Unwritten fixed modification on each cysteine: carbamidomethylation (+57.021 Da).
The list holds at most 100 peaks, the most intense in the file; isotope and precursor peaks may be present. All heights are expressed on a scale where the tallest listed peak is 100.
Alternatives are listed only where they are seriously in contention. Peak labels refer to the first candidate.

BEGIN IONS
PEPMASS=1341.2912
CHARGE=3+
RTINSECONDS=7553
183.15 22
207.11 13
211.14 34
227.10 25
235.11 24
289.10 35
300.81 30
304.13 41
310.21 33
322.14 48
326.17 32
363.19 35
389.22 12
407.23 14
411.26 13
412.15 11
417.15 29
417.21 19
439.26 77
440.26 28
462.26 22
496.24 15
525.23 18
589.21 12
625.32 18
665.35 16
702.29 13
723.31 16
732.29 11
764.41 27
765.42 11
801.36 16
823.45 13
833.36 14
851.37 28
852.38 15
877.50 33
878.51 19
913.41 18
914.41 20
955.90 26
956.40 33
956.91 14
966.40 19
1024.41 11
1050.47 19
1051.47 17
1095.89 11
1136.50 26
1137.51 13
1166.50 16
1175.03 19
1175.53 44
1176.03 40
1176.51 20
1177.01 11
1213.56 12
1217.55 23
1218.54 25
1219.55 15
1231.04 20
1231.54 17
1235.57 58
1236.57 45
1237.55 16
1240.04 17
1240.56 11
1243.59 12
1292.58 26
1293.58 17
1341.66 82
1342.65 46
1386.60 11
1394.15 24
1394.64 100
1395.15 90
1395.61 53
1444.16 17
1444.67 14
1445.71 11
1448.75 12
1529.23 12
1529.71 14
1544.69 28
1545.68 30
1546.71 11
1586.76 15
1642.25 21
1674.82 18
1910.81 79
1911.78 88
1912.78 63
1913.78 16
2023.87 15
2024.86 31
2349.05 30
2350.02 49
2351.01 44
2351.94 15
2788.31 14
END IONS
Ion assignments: none
Top candidate: unidentified
Measured neutral mass: 4020.852 Da

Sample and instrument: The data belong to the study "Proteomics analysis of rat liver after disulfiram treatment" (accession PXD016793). The sample under study is from Rattus norvegicus. Recorded for this sample: strain: Sprague-Dawley; material: liver; treatment: none (standard diet alone); dose: 0 mg/kg body weight; medium: standard diet; time: 12 weeks. Cleaved with trypsin. Mass spectrometer: Q Exactive. Fragmentation method: HCD.